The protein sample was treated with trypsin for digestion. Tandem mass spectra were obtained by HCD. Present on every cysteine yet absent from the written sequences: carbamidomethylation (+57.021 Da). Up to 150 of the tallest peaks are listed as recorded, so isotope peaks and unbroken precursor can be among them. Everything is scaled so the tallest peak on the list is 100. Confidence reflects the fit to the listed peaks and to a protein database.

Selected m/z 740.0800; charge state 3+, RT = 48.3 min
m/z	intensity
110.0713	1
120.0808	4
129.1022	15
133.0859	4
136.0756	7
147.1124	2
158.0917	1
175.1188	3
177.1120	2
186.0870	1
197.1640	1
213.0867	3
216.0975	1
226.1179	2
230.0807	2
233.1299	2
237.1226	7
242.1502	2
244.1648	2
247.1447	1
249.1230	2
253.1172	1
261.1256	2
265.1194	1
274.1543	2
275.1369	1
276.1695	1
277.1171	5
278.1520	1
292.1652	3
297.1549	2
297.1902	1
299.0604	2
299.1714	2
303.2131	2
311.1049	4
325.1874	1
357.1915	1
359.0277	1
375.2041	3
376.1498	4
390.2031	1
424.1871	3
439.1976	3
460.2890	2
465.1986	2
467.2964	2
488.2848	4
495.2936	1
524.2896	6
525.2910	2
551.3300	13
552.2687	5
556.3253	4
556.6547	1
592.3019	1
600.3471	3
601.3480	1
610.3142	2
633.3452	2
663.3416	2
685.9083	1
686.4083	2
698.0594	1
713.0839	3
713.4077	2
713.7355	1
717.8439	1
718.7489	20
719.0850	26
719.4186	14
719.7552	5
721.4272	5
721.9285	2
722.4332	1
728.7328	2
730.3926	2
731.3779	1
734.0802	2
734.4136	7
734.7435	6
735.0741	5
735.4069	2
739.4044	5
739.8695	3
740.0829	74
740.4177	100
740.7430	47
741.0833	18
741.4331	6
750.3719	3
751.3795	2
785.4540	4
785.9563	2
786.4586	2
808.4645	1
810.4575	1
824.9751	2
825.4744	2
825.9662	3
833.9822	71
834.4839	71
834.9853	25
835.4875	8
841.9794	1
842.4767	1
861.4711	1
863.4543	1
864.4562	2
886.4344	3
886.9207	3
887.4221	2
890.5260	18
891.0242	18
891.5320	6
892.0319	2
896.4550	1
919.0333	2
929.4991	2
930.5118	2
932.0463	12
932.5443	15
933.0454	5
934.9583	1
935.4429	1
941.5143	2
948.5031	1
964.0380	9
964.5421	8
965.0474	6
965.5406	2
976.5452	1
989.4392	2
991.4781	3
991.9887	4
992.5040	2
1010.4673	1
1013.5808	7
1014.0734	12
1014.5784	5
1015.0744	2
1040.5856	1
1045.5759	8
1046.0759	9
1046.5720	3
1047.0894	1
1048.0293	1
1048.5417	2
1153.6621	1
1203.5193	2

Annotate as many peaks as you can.
740.4177: precursor^3 iso1; 740.0829: precursor^3; 834.4839: y16^2 iso1; 833.9822: y16^2; 719.0850: precursor-64^3 iso1; 834.9853: y16^2 iso2; 718.7489: precursor-64^3; 891.0242: y17^2 iso1; 890.5260: y17^2; 932.5443: y18-64^2 iso1; 719.4186: precursor-64^3 iso2; 932.0463: y18-64^2; 964.0380: y18^2; 1046.0759: y19^2 iso1; 964.5421: y18^2 iso1; 1045.5759: y19^2; 835.4875: y16^2 iso3; 1013.5808: y19-64^2; 136.0756: Imm-Y; 734.4136: precursor-17^3; 891.5320: y17^2 iso2; 734.7435: precursor-17^3 iso1; 965.0474: y18^2 iso2; 933.0454: y18-64^2 iso2; 721.4272: y14^2; 719.7552: precursor-64^3 iso3; 735.0741: precursor-17^3 iso2; 488.2848: b4-64; 311.1049: YM(ox) internal; 785.4540: y15^2; 424.1871: YM(ox)L internal; 1046.5720: y19^2 iso2; 175.1188: y1; 600.3471: y6; 375.2041: b3-64; 439.1976: b3; 292.1652: b2; 226.1179: PQ internal; 941.5143: y9-17; 233.1299: M(ox)L-28 internal; 1048.5417: b9; 721.9285: y14^2 iso1; 734.0802: precursor-18^3; 824.9751: y16-18^2; 261.1256: M(ox)L internal; 785.9563: y15^2 iso1; 735.4069: precursor-17^3 iso3; 242.1502: AIG internal; 825.4744: y16-18^2 iso1; 786.4586: y15^2 iso2; 892.0319: y17^2 iso3; 965.5406: y18^2 iso3; 297.1549: PQA internal; 274.1543: b2-18; 1153.6621: y11-17; 685.9083: y13^2; 158.0917: y1-17; 1040.5856: y10-17; 722.4332: y14^2 iso2; 601.3480: y6 iso1; 275.1369: b2-17

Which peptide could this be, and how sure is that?
1. KYM(ox)LPQASILVTTRPSAIGR (confidence 0.99)

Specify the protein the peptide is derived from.
NLR family member X1 (NLRX1, Q86UT6), residues 278 to 297.

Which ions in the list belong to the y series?
y1, y6, y13, y14, y15, y16, y17, y18 and y19.